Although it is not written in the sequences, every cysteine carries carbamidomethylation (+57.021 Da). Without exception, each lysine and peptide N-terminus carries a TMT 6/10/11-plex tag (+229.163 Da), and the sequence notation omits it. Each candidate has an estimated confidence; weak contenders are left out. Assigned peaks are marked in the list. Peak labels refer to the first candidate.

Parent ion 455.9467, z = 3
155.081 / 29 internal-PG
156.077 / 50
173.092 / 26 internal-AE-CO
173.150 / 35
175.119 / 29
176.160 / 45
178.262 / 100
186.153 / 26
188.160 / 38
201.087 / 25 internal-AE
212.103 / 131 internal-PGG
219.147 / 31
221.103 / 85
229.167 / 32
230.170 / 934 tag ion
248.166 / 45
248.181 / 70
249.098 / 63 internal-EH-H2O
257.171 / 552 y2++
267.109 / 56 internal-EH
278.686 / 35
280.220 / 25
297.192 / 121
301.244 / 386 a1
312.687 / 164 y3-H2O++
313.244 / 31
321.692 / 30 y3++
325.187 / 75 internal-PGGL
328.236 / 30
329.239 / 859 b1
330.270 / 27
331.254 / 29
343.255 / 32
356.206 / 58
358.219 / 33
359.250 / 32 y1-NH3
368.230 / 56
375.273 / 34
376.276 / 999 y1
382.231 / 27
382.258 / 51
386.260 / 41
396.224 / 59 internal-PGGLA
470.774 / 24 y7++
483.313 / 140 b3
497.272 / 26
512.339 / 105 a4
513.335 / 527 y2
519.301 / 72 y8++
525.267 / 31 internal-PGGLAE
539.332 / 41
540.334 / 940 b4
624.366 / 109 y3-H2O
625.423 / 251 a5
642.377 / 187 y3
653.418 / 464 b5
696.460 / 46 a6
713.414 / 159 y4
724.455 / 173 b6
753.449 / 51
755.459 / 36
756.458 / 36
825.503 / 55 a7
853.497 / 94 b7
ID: VPGGLAEHK 99%
Mods: only the fixed ones | Molecular formula: C56[13C]8H106N14[15N]2O16 | Calculated monoisotopic mass: 1364.8182 Da | Mass error: +0.1 ppm | Explained intensity: 85% | Bonds covered: 8 of 8 | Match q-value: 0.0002 | Residues the ladder does not order: none

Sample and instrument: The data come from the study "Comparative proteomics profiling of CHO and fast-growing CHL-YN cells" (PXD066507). In terms of species, the sample is from Cricetulus griseus. Sample details: tmt channels: CHO-K1-IgG cells, CHL-YN-IgG cells, lung tissue (triplicates); fraction: 12. Cleavage enzyme: trypsin. Instrument and fragmentation method: Orbitrap Fusion Lumos, HCD.